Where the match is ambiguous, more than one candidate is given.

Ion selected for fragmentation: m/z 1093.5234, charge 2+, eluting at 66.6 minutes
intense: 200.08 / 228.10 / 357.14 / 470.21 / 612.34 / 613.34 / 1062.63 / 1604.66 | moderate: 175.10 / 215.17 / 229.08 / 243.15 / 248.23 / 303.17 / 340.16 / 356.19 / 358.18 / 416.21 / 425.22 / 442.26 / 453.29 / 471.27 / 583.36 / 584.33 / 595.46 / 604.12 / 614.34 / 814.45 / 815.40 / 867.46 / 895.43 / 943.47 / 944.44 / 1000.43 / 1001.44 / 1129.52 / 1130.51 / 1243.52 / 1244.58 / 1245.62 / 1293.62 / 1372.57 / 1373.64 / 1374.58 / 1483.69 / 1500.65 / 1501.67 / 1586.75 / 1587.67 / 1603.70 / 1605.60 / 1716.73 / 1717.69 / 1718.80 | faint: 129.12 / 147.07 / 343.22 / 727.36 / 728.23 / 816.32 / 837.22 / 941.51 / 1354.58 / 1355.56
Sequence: NIELICQENEGESDPVLQR, probability 0.99
PTMs: none
Monoisotopic mass: 2185.0321 Da
Mass error: +0.1 ppm
Backbone bonds with an ion: 12 of 18
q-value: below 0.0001
Observed mass: 2185.032 Da
Annotated peaks:
  175.10 y1
  200.08 a2
  228.10 b2
  303.17 y2
  340.16 b3-17
  357.14 b3
  358.18 b3 M+1
  416.21 y3
  442.26 a4
  453.29 b4-17
  470.21 b4
  471.27 b4 M+1
  583.36 b5
  595.46 y5-17
  612.34 y5
  613.34 y5 M+1
  727.36 y6
  814.45 y7 or b7
  943.47 y8 or b8
  1000.43 y9
  1001.44 y9 M+1
  1129.52 y10
  1243.52 y11 or b11
  1372.57 y12 or b12
  1483.69 y13-17
  1500.65 y13
  1501.67 y13 M+1
  1586.75 y14-17
  1587.67 y14-17 M+1
  1603.70 y14
  1716.73 y15
  1717.69 y15 M+1

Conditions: Material from Xenopus laevis was analysed. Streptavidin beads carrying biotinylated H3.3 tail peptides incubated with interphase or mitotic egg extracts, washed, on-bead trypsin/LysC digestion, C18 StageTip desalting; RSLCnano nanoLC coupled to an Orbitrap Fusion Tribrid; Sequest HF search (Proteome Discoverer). Protease used: trypsin. The experiment used HCD for fragmentation. Fragment m/z values are accurate only to about 0.5.